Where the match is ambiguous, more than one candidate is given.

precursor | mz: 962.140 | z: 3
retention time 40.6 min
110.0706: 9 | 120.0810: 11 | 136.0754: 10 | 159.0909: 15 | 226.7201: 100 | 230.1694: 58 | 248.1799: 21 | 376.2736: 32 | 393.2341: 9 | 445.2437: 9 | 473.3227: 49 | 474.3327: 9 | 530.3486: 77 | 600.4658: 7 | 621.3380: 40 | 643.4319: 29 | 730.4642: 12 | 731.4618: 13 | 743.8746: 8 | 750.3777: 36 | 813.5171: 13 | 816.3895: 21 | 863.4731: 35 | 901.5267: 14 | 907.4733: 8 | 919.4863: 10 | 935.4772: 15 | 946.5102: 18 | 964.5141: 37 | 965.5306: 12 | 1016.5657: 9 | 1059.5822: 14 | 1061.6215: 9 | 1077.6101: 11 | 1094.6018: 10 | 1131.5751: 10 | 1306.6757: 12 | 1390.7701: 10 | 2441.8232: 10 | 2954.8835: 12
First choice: (tmt)-YLDELTLNDNM(ox)WDDGNSLGPK(tmt)
Assignment confidence: firm, 99%
Alternative assignments: none
PTMs: a TMT 6/10/11-plex tag on the N-terminus, oxidation on M11 and a TMT 6/10/11-plex tag on K21; Calculated mass: 2883.4002 Da; Bonds covered: 15 of 20; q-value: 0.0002; Stretches of unproven order: L2-D3, N8-D9, N10-W12, G15-N16
Annotation: 136.0754 is immonium Y; 159.0909 is immonium W; 230.1694 is whole tag; 376.2736 is y1; 393.2341 is b1; 473.3227 is y2; 474.3327 is y2 13C; 530.3486 is y3; 621.3380 is b3; 643.4319 is y4; 730.4642 is y5; 750.3777 is b4; 863.4731 is b5; 901.5267 is y7; 946.5102 is b6-H2O; 964.5141 is b6; 965.5306 is b6 13C; 1016.5657 is y8; 1059.5822 is b7-H2O; 1077.6101 is b7; 1131.5751 is y9; 1306.6757 is b9

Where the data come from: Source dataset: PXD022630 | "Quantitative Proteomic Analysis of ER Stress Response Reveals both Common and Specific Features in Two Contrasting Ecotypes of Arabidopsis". Source species: Arabidopsis thaliana. The sample: material: whole seedlings. The protease used was trypsin. Instrument: Q Exactive, HCD.